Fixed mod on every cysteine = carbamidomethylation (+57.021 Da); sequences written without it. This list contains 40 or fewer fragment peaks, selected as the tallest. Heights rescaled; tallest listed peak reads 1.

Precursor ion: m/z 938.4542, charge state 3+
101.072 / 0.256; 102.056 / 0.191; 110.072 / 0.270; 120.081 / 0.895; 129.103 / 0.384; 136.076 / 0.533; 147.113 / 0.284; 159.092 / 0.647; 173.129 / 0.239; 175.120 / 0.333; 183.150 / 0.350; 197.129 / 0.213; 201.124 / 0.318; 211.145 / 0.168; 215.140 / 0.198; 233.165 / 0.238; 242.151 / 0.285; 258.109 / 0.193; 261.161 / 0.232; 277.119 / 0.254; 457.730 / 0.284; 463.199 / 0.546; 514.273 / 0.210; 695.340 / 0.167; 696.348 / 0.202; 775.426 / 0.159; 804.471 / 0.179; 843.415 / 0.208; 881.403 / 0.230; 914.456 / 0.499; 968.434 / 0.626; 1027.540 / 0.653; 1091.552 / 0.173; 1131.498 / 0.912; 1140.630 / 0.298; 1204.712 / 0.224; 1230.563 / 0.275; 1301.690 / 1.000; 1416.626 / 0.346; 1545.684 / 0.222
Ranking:
- PSHFLNFALLQEGEVYSADREDLY | secure
Molecular formula: C128H185N31O41 | Calculated monoisotopic mass: 2812.3344 Da | Matched intensity: 59% | Cleavages seen: 12 of 23 | Precursor neutral mass: 2812.341 Da | Stretches of unproven order: P1-N6, G13-E14, A18-D19, R20-Y24
Ions assigned: 695.340 (y5), 881.403 (y7), 968.434 (y8), 1131.498 (y9), 1230.563 (y10), 1416.626 (y12), 1545.684 (y13), 696.348 (b6), 843.415 (b7), 914.456 (b8), 457.730 (b8^2), 1027.540 (b9), 514.273 (b9^2), 1140.630 (b10), 233.165 (internal FL-CO), 242.151 (internal LQ), 258.109 (internal QE), 261.161 (internal FL), 101.072 (imm. Q), 102.056 (imm. E), 110.072 (imm. H), 120.081 (imm. F), 136.076 (imm. Y)

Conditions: The origin of the sample is Homo sapiens. Sample conditions: material: bladder tissue; method: LC-MS/MS, Q Exactive HF. Fragmentation: HCD.